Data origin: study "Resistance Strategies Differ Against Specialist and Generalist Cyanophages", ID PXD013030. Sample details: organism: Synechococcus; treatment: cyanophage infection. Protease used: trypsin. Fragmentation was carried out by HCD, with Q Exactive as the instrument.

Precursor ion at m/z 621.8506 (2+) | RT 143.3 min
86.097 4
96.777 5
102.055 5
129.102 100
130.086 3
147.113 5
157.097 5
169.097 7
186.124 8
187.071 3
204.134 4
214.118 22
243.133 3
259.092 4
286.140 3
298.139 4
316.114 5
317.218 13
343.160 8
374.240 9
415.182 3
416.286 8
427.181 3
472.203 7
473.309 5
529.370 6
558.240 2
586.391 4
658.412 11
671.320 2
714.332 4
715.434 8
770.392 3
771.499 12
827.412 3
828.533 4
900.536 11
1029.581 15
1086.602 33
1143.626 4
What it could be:
1. [+57.0215]-VGEEIEIVGIK - 0.85
Modified residues: carbamidomethylation on the N-terminus; Elemental formula: C55H95N13O19; Calculated mass: 1241.6867 Da; Explained intensity: 81%; Bond coverage: 9 of 10; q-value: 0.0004; Residues the ladder does not order: G9-I10
Interpreted peaks: 129.102 is a_1, 1086.602 is y_10, 214.118 is b_2, 1029.581 is y_9, 317.218 is y_3, 771.499 is y_7, 658.412 is y_6, 900.536 is y_8, 186.124 is a_2, 416.286 is y_4, 343.160 is b_3, 472.203 is b_4, 529.370 is y_5, 102.055 is immonium E, 316.114 is internal-GEE, 157.097 is b_1, 147.113 is y_1, 714.332 is b_6, 86.097 is immonium L/I, 259.092 is internal-EE, 827.412 is b_7, 243.133 is internal-EI, 130.086 is y_1-NH3, 187.071 is internal-GE